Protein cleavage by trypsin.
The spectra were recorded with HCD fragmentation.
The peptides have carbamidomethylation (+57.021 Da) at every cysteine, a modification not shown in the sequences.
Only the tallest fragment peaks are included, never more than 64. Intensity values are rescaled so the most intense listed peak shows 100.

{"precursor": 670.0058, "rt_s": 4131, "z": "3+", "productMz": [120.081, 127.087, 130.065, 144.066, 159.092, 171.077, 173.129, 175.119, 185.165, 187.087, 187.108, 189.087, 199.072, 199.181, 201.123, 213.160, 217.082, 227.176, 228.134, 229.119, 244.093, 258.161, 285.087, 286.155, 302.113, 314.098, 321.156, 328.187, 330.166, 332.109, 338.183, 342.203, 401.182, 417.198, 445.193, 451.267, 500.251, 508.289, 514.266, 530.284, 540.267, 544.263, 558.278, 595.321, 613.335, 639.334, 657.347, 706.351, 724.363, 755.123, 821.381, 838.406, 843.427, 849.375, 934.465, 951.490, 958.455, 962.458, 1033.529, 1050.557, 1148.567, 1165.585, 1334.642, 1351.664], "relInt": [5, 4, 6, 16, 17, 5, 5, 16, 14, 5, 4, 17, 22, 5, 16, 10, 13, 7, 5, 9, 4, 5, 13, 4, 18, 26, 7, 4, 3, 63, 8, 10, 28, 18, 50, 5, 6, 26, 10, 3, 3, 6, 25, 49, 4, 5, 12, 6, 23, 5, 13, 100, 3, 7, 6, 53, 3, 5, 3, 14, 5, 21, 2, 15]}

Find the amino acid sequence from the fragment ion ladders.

Precursor neutral mass is 2006.996 Da (m/z 670.0058, charge state 3+).

Start at 19.018 (water plus a proton) and follow the y series from the C-terminus:
y1 175.119: +156.101 = R
y2 338.183: +163.064 = Y
y3 451.267: +113.084 = L/I
y4 508.289: +57.022 = G
y5 595.321: +87.032 = S
y6 724.363: +129.042 = E
y7 838.406: +114.043 = N
y8 951.490: +113.084 = L/I
y9 1050.557: +99.067 = V
y10 1165.585: +115.028 = D
y11 1351.664: +186.079 = W
From the end of the y ladder to the whole peptide (MH+): 656.34 = a gap that this step does not resolve

b series, reading in from the N-terminus, initial value a proton (1.007):
b2 217.082: +216.075 = maybe D + T, or E + S; order not shown
b3 332.109: +115.027 = D
b4 445.193: +113.084 = L/I
b5 558.278: +113.085 = L/I
b6 657.347: +99.069 = V
b7 843.427: +186.080 = W
b8 958.455: +115.028 = D

These singly charged ions give only part of the sequence: <gap 216.075>DLLVWDVLNESGLYR. L = Leu or Ile.

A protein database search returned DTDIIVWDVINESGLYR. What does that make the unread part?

216.075 = DT (calculated 216.075)
Peptide mass: 2006.995 Da (calculated).

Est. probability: 99%
Labelled peaks: y1 (175.119) | y2 (338.183) | y3 (451.267) | y4 (508.289) | y5 (595.321) | y6 (724.363) | y7 (838.406) | y8 (951.490) | y9 (1050.557) | y10 (1165.585) | y11 (1351.664) | b2 (217.082) | b3 (332.109) | b4 (445.193) | b5 (558.278) | b6 (657.347) | b7 (843.427) | b8 (958.455) | y2-NH3 (321.156) | y6-H2O (706.351) | y7-NH3 (821.381) | y8-NH3 (934.465) | y9-NH3 (1033.529) | y10-NH3 (1148.567) | y11-NH3 (1334.642) | b2-H2O (199.072) | b3-H2O (314.098) | b5-H2O (540.267) | b6-H2O (639.334) | a2 (189.087) | a4 (417.198) | a5 (530.284) | int IV-CO (185.165) | int II-CO (199.181) | int DI-CO (201.123) | int IV (213.160) | int II (227.176) | int IN (228.134) | int DI (229.119) | int NE (244.093) | int VW-CO (258.161) | int VW (286.155) | int WD (302.113) | int DVI (328.187) | int TDI (330.166) | int DII (342.203) | int VWD (401.182) | int VWDV (500.251) | int IVWD (514.266) | imm(W) (159.092)